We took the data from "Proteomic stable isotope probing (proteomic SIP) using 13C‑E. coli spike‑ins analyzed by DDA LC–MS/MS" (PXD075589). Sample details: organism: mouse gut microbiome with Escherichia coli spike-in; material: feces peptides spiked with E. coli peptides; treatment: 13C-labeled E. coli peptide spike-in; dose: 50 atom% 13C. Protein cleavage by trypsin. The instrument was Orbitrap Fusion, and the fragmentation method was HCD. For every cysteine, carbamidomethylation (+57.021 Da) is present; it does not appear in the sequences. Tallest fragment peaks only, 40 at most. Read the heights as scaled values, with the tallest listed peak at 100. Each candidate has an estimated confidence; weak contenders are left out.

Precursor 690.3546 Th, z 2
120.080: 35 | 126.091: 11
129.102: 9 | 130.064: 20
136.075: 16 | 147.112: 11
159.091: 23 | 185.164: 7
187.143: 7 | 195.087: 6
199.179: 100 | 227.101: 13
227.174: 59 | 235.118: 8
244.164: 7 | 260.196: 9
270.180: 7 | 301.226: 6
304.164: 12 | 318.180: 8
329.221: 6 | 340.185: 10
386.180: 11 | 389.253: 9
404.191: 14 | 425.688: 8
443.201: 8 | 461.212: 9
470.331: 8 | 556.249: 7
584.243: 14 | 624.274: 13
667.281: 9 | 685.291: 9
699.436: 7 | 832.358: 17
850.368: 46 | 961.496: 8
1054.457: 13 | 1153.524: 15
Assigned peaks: 120.08 imm F | 136.08 imm Y | 195.09 GH internal | 199.18 a2 | 227.10 PE internal | 227.17 b2 | 270.18 IVG internal | 304.16 VGF internal | 386.18 y3-H2O | 404.19 y3 | 425.69 y7++ | 443.20 y4-H2O | 461.21 y4 | 584.24 PEYGH internal | 624.27 y5 | 685.29 PEYGHT internal | 832.36 y7-H2O | 850.37 y7 | 1054.46 y9 | 1153.52 y10
Possible identities:
  LIVGFPEYGHTF (prob. 99%)
Modifications: none
Mass error: +1.8 ppm
Explained intensity: 69%
Backbone bonds with an ion: 6 of 11
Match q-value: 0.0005
Residues the ladder does not order: G4-F5, P6-E7, H10-F12